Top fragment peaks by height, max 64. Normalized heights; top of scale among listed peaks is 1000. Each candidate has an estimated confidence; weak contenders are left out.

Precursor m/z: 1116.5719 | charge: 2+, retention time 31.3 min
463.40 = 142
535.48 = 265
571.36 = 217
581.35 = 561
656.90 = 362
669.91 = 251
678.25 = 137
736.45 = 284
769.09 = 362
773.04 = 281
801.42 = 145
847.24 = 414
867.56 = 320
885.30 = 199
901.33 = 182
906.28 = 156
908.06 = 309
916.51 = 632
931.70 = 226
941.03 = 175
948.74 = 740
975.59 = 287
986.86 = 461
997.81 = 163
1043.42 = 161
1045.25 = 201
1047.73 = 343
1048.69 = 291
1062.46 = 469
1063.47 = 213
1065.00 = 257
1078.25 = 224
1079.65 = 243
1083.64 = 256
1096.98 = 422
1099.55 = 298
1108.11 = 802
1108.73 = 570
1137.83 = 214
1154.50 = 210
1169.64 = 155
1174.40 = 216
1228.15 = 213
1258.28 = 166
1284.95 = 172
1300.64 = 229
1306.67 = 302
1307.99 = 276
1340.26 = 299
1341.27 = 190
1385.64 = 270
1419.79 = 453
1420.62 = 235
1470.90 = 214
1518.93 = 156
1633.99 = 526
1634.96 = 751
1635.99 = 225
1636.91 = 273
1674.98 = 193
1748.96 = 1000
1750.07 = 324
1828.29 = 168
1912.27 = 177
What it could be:
#1 ELIKN(deam)DVIC(cam)VVTGC(cam)AAQAAAK (0.95)
Modified residues: deamidation on N5, carbamidomethylation on C9 and carbamidomethylation on C14; Formula: C94H162N26O32S2; Precursor error: +0.1 ppm; Cleavages seen: 8 of 20; Precursor neutral mass: 2231.129 Da
Peaks accounted for: 571.36 [a5] | 581.35 [b5-H2O] | 847.24 [y9] | 948.74 [y10] | 1047.73 [y11] | 1284.95 [b11] | 1306.67 [y13] | 1385.64 [b12] | 1419.79 [y14] | 1420.62 [y14 isotope] | 1518.93 [y15] | 1633.99 [y16] | 1748.96 [y17] | 1750.07 [y17 isotope]

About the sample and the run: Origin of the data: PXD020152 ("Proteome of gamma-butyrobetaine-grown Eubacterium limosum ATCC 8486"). The sample is from Eubacterium limosum. Sample conditions: strain: ATCC 8486; genome: CP019962.1; material: cells; treatment: gamma-butyrobetaine as growth substrate; dose: 50 mM; medium: defined anaerobic low salt medium. Protein digestion was performed with trypsin. The mass spectrometer was Orbitrap Fusion. Expect fragment mass errors of up to 0.5 m/z.